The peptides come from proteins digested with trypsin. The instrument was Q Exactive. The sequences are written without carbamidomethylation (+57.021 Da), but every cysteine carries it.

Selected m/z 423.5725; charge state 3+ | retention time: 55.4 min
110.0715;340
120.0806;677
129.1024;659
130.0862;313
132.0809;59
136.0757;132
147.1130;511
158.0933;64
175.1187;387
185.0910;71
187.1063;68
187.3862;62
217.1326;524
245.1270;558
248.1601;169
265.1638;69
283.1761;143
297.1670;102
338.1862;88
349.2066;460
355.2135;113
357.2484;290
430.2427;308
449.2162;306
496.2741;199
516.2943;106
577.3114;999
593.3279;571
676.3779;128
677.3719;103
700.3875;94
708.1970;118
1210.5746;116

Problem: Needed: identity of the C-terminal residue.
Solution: K = lysine.

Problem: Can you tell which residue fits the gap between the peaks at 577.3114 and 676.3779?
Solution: Delta = 99.0665; match: valine (V) (residue mass 99.0684).

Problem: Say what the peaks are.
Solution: y1 at 147.1130, y2 at 248.1601, y3 at 349.2066, y4 at 496.2741, y5 at 593.3279, y5²⁺ at 297.1670, b5 at 577.3114, b6 at 676.3779, y1-H2O at 129.1024, y1-NH3 at 130.0862, y6-NH3²⁺ at 338.1862, b3-H2O at 355.2135, int. PF-CO at 217.1326, int. PF at 245.1270, int. PFFG at 449.2162, immonium F at 120.0806

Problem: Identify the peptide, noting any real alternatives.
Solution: KPFFGVPFTTK
Confidence in the match: 99%
Next best: none

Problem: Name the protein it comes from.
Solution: Fatty-acid amide hydrolase 2-B (LOC408742, A0A7M7R2S6), residues 127 to 137.

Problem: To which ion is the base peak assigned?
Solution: The ion observed at m/z 577.3114 is b5. It represents the first 5 residues (KPFFG), charge 1+.

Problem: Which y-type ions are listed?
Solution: y1, y2, y3, y4 and y5.